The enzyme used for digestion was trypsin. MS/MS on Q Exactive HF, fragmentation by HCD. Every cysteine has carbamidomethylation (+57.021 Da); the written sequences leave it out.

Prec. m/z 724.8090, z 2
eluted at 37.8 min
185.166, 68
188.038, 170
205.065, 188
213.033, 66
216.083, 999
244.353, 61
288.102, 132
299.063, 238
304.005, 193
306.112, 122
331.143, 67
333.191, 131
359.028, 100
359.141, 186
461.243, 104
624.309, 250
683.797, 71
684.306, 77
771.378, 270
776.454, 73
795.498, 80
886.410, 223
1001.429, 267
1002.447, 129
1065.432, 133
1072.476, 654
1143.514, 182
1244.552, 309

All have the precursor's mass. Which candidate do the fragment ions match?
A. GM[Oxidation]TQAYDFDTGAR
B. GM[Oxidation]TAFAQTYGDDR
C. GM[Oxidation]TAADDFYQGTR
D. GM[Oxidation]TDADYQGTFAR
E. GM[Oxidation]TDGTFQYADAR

The peptide is GM[Oxidation]TAADDFYQGTR (C). Counting the matched b and y ions gives 4 for A, 5 for B, 11 for C, 4 for D and 4 for E.

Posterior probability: 99%
Identified fragments:
mz,ion
333.191,y(3)+
461.243,y(4)+
624.309,y(5)+
771.378,y(6)+
886.410,y(7)+
1001.429,y(8)+
1072.476,y(9)+
1143.514,y(10)+
1244.552,y(11)+
205.065,b(2)+
306.112,b(3)+
288.102,b(3)-H2O+
359.141,b(4)-H2O+